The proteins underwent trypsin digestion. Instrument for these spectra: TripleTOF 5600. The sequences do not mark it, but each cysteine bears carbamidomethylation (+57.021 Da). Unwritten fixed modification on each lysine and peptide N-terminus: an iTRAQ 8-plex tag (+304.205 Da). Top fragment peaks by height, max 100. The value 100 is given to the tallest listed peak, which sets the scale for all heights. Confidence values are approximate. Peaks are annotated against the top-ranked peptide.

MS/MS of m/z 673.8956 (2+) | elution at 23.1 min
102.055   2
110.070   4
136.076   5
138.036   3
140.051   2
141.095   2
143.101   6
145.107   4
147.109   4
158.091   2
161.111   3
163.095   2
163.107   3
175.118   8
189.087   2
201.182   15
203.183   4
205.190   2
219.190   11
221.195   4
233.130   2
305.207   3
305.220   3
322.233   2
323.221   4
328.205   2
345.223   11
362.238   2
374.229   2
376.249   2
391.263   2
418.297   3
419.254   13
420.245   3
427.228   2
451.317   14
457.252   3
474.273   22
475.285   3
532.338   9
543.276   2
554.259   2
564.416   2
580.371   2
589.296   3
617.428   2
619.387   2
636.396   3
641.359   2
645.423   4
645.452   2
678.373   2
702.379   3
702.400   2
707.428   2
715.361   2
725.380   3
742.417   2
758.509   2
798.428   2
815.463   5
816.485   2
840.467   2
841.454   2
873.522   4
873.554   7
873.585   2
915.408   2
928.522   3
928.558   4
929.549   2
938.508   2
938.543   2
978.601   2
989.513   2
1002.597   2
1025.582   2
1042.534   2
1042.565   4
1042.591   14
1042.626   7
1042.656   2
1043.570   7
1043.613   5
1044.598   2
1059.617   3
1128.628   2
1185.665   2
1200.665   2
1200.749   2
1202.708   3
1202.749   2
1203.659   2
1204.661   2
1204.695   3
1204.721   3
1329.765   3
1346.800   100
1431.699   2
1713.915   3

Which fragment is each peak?
175.118 = y1 | 345.223 = y3 | 474.273 = y4 | 589.296 = y5 | 702.379 = y6 | 815.463 = y7 | 928.558 = y8 | 419.254 = b1 | 532.338 = b2 | 645.423 = b3 | 758.509 = b4 | 873.522 = b5 | 1002.597 = b6 | 1059.617 = b7 | 158.091 = y1-NH3 | 798.428 = y7-NH3 | 1042.565 = b7-NH3 | 391.263 = a1 | 617.428 = a3 | 1346.800 = precursor | 102.055 = imm(E)

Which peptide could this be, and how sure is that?
NILLN(+0.98)EGIR - very high

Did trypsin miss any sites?
Missed sites: 0.